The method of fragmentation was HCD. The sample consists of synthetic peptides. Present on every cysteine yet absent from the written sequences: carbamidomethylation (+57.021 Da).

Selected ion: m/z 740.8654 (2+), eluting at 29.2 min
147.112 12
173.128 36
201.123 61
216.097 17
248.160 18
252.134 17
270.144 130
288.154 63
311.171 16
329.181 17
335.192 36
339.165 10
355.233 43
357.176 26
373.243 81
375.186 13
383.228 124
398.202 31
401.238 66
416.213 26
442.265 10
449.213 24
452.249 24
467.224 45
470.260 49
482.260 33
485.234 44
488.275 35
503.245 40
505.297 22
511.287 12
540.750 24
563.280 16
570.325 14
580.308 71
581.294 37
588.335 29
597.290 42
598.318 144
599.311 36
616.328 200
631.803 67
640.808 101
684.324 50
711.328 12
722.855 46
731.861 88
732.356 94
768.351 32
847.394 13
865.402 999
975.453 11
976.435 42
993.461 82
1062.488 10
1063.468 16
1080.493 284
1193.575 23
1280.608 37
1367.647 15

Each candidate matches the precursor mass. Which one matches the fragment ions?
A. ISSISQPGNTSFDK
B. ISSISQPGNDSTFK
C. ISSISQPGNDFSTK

C

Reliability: almost certain
Peak labels:
  147.112 y1+
  173.128 a2+
  201.123 b2+
  216.097 int SQ
  248.160 y2+
  270.144 b3-H2O+
  288.154 b3+
  311.171 int ISQ-H2O
  329.181 int ISQ
  335.192 y3+
  373.243 a4+
  375.186 int SSIS
  383.228 b4-H2O+
  401.238 b4+
  416.213 int SISQ
  470.260 b5-H2O+
  482.260 y4+
  488.275 b5+
  540.750 y10++
  588.335 a6+
  597.290 y5+
  598.318 b6-H2O+
  616.328 b6+
  631.803 y12-H2O++
  640.808 y12++
  684.324 y13++
  711.328 y6+
  731.861 p-H2O++
  732.356 p-NH3++
  768.351 y7+
  847.394 y8-H2O+
  865.402 y8+
  975.453 y9-H2O+
  976.435 y9-NH3+
  993.461 y9+
  1062.488 y10-H2O+
  1063.468 y10-NH3+
  1080.493 y10+
  1193.575 y11+
  1280.608 y12+
  1367.647 y13+